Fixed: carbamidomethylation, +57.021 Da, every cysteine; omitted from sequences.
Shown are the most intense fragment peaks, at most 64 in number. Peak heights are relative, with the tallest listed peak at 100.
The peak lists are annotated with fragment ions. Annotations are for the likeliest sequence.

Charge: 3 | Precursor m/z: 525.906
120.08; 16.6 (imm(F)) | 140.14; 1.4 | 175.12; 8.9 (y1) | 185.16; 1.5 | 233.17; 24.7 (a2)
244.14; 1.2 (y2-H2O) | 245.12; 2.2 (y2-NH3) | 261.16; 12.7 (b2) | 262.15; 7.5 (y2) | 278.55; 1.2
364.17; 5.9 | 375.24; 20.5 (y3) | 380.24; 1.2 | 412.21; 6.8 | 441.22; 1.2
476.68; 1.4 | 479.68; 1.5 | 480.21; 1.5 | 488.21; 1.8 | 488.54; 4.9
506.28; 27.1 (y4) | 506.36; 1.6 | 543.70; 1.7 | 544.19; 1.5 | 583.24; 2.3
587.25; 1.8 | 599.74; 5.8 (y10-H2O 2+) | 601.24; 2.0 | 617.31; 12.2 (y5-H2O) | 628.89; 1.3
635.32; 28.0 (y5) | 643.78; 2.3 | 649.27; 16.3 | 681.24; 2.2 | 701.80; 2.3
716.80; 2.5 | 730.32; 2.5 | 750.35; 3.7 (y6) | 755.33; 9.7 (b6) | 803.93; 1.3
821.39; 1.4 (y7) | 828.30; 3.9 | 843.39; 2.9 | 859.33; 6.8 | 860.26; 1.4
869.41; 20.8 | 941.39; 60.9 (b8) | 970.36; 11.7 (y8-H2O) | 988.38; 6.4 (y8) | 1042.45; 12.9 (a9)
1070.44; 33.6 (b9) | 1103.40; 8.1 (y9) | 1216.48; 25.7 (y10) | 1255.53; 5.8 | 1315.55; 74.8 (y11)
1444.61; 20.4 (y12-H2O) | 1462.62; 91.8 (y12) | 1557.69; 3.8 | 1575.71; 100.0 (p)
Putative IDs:
1) LFVLDEADEMLSR + a calcium ion in place of two protons (+37.947 Da) (site open): highly likely, 90%

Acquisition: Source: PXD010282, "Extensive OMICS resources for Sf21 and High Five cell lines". Species listed for the study: Spodoptera frugiperda and Trichoplusia ni. The sample: strain: High Five; material: cells; extract: tryptic peptides, high pH reversed-phase prefractionated; method: MaxQuant Andromeda peak list, HCD FTMS. For digestion, trypsin was used. Charge deconvolution was applied to those fragments whose charge was readable.